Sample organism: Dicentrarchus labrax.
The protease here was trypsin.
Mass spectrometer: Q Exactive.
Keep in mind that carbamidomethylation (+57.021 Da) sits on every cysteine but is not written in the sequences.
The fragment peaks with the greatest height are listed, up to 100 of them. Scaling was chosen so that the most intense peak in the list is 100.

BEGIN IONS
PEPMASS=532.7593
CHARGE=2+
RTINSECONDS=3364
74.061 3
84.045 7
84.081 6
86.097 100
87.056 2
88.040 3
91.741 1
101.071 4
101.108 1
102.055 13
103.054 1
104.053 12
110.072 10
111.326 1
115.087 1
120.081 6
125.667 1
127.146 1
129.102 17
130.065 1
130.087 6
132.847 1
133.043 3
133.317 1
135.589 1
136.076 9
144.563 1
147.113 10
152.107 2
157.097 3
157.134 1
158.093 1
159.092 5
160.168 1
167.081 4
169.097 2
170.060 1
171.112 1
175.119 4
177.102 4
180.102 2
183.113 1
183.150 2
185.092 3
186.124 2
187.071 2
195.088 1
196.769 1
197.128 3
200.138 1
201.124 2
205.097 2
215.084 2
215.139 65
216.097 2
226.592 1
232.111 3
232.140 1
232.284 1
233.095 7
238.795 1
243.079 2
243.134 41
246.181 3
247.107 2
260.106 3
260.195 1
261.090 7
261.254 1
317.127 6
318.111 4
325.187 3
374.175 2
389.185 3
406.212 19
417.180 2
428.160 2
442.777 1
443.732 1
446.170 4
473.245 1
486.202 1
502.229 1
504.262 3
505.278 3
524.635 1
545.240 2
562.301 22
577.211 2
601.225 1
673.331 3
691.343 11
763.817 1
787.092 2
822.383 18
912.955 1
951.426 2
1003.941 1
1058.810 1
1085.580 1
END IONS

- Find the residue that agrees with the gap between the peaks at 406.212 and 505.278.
  Peak-to-peak difference 99.066; matches valine (V), residue mass 99.068.

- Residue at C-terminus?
  Lysine, symbol K.

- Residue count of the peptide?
  It has 9 residues.

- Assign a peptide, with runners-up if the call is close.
  LEMEGVCVK
Confidence in the match: high

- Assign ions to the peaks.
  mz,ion
84.045,immonium E-H2O
84.081,immonium K-NH3
86.097,immonium L/I
101.108,immonium K
102.055,immonium E
104.053,immonium M
129.102,y1-H2O
130.087,y1-NH3
133.043,immonium C(cam)
147.113,y1
157.097,internal-GV
187.071,internal-EG
215.139,a2
232.111,internal-VC-CO
233.095,internal-EM-CO
243.079,internal-EM-H2O
243.134,b2
246.181,y2
260.106,internal-VC
261.090,internal-EM
317.127,internal-GVC
318.111,internal-MEG
374.175,b3
389.185,y3-NH3
406.212,y3
417.180,internal-MEGV
446.170,internal-EGVC
505.278,y4
562.301,y5
673.331,y6-H2O
691.343,y6
822.383,y7
951.426,y8

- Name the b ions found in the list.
  b2 and b3.

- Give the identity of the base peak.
  The signal at m/z 86.097 is annotated immonium L/I: the immonium ion of leucine or isoleucine.

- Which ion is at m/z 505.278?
  The peak at m/z 505.278 is y4: the last 4 residues (VCVK), charge 1+.

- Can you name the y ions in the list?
  y1, y2, y3, y4, y5, y6, y7 and y8.